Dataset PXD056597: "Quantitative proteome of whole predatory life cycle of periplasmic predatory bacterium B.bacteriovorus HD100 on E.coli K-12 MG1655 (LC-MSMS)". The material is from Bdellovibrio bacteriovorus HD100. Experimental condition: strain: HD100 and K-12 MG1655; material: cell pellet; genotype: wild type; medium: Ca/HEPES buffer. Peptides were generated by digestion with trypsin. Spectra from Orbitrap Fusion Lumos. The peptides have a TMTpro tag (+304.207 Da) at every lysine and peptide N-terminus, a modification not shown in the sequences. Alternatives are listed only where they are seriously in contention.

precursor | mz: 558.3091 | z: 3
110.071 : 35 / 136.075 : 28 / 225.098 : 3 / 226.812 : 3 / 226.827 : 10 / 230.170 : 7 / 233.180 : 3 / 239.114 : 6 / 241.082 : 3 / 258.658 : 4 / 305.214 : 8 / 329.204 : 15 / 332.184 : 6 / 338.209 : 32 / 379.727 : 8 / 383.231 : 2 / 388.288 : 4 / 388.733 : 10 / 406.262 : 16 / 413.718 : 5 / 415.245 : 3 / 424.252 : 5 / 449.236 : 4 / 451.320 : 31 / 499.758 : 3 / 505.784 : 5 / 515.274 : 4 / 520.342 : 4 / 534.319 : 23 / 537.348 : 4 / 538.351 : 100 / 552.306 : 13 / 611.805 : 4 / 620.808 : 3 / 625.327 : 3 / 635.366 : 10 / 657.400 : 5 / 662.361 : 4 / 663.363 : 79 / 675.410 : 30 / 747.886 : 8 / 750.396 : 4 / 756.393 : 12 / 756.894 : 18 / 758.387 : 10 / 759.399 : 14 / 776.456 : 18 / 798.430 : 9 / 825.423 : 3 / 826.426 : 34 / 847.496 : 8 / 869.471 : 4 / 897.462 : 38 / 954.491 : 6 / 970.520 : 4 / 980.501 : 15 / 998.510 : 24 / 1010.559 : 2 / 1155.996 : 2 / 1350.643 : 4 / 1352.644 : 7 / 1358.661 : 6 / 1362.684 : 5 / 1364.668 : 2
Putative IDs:
#1 TQEYATHSK [confident, 99%]
Modifications: only the fixed ones
Chemical formula: C61[13C]14H119N15[15N]4O23
Bonds covered: 8 of 8
Protein match: Amine oxidase, flavin-containing (Bd2540, Q6MK71)
Organism: Bdellovibrio bacteriovorus
Residues the ladder does not order: none
Fragment ions:
538.351,y_2
663.363,b_3
897.462,b_5
110.071,Imm-H
826.426,b_4
338.209,y_3++
451.320,y_1
675.410,y_3
136.075,Imm-Y
998.510,b_6
534.319,b_2
776.456,y_4
406.262,b_1
980.501,b_6-H2O
329.204,y_3-H2O++
552.306,precursor-H2O+++
635.366,a_3
388.733,y_4++
798.430,a_4
847.496,y_5
379.727,y_4-H2O++
305.214,tag ion
239.114,internal TH
505.784,y_6++
424.252,y_5++
657.400,y_3-H2O
869.471,a_5
520.342,y_2-H2O
611.805,b_8++
970.520,a_6
225.098,internal HS
625.327,y_8-H2O++
415.245,y_5-H2O++
1010.559,y_6